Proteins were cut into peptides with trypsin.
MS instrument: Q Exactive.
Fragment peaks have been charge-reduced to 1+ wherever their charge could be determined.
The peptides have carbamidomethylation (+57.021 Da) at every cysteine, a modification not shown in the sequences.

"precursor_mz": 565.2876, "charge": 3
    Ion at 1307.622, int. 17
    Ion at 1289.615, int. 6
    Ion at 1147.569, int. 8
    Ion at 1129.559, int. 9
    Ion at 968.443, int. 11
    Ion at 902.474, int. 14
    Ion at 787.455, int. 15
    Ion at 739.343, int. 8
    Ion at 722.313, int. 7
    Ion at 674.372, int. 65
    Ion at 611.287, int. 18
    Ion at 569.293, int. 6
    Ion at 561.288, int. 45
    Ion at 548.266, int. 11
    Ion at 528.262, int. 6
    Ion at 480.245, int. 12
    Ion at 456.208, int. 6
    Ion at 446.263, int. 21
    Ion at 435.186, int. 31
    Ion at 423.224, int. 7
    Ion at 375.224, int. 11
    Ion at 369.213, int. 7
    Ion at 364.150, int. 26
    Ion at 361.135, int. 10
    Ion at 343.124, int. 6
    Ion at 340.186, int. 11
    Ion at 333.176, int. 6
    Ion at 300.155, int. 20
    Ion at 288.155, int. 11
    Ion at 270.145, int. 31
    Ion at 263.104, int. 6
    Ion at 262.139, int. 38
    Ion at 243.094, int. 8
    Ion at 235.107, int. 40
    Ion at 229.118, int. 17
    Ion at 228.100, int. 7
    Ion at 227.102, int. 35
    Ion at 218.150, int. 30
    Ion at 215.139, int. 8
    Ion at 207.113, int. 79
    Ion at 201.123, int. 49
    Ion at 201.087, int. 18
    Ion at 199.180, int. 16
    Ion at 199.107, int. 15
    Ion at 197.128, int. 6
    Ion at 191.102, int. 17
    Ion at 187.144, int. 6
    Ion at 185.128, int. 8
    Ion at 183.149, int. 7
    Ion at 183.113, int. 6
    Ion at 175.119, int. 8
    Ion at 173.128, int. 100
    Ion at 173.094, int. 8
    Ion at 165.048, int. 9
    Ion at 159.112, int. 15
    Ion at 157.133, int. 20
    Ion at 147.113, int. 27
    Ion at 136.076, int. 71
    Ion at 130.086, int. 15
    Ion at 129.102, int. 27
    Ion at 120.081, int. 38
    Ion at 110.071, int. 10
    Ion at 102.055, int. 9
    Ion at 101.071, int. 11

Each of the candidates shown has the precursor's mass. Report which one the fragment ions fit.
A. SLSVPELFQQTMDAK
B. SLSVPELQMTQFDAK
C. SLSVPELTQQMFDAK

(C)
Matched fragment ions of the b and y series: 7 for A, 8 for B and 10 for C.

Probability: 99%
Fragment ions:
101.071,Imm-Q
102.055,Imm-E
120.081,Imm-F
129.102,y1-18
130.086,y1-17
147.113,y1
173.128,a2
183.113,b2-18
201.123,b2
218.150,y2
270.145,b3-18
288.155,b3
333.176,y3
340.186,PEL internal
369.213,b4-18
480.245,y4
569.293,PELTQ internal
611.287,y5
722.313,y6-17
739.343,y6
968.443,y8
1289.615,y11-18
1307.622,y11